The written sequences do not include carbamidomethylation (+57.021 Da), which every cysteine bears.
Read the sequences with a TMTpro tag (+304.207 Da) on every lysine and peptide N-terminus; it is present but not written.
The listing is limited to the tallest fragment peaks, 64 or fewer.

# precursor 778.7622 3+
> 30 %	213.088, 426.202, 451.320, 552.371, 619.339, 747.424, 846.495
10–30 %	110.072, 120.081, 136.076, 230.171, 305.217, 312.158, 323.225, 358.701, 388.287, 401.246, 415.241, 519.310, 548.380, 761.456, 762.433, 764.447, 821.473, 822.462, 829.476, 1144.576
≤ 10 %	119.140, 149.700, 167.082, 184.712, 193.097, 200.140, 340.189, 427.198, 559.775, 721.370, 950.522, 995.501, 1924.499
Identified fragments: y1 451.320, y2 552.371, y4 764.447, y5 821.473, y6 950.522, b2 519.310, b4 747.424, b5 846.495, internal-DVP 312.158, internal-PDVN 426.202, cleaved tag 305.217
Possible peptides: {"VDIDVPDVNIEGPDTK": "very strong"}
Theoretical neutral mass: 2333.2612 Da | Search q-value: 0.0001 | Organism: Mus musculus | Order taken from the database: V1-D2, I3-D4, P6-I10, P13-D14

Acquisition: Species sampled: Mus musculus. Recorded for this sample: material: medial prefrontal cortex. Digested with trypsin. Acquisition instrument: Orbitrap Fusion Lumos.